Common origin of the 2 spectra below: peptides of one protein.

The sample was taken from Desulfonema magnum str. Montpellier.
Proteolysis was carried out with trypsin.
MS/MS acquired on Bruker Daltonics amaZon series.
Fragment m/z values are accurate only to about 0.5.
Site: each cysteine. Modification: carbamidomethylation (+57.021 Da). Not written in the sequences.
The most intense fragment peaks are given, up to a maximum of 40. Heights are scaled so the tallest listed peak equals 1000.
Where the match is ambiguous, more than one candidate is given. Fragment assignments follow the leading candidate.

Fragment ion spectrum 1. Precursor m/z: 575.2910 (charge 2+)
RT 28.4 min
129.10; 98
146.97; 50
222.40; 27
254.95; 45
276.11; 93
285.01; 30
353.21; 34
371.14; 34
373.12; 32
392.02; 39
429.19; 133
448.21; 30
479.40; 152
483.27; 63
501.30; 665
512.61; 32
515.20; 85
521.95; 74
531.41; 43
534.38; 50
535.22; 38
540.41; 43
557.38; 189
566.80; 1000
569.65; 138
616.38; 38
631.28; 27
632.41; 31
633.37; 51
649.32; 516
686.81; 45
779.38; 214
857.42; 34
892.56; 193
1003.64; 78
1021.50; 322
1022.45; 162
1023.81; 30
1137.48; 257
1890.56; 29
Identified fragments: 146.97 = y1 +K; 276.11 = y2 +E; 373.12 = y3 +P; 501.30 = y5 +AG; 616.38 = y6 +D; 779.38 = y7 +Y; 892.56 = y8 +I; 1021.50 = y9 +E; 371.14 = b3 +KEI; 534.38 = b4 +Y; 649.32 = b5 +D; 129.10 = y1-H2O; 483.27 = y5-H2O; 353.21 = b3-H2O; 631.28 = b5-H2O; 632.41 = b5-NH3; 857.42 = b8-NH3; 429.19 = b8-NH3++ or b8-H2O++; 1022.45 = y9 isotope
Best candidate: KEIYDAGPEK (0.99)

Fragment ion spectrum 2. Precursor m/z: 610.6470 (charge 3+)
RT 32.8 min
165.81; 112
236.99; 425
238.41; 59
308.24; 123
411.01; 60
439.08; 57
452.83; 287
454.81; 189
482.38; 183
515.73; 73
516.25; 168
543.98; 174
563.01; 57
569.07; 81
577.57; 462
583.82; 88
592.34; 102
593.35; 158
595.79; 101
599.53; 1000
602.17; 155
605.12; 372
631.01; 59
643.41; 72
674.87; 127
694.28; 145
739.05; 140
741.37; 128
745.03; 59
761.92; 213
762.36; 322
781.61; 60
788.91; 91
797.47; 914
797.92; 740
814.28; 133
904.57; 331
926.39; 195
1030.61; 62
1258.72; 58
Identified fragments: 439.08 = y3 +YTR; 593.35 = y5 +GP; 694.28 = y6 +T; 904.57 = y8 +PI; 452.83 = y8++; 595.79 = y11++ +TGK; 674.87 = y13++ +GT; 762.36 = y15++ +SS; 797.47 = y16++ +A; 577.57 = y17+++ +H; 236.99 = b2 +VH; 308.24 = b3 +A; 482.38 = b5 +SS; 741.37 = b8 +GTT; 926.39 = b10 +GK; 569.07 = b12++ +PI; 454.81 = b10-H2O++
Best candidate: VHASSGTTGKPITGPYTR (0.99)

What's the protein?
Phenylacetate-coenzyme A ligase (dnm_055680, A0A975BPV6).

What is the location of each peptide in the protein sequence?
VHASSGTTGKPITGPYTR (87-104), KEIYDAGPEK (377-386).

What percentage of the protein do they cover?
28 of its 433 residues (6%).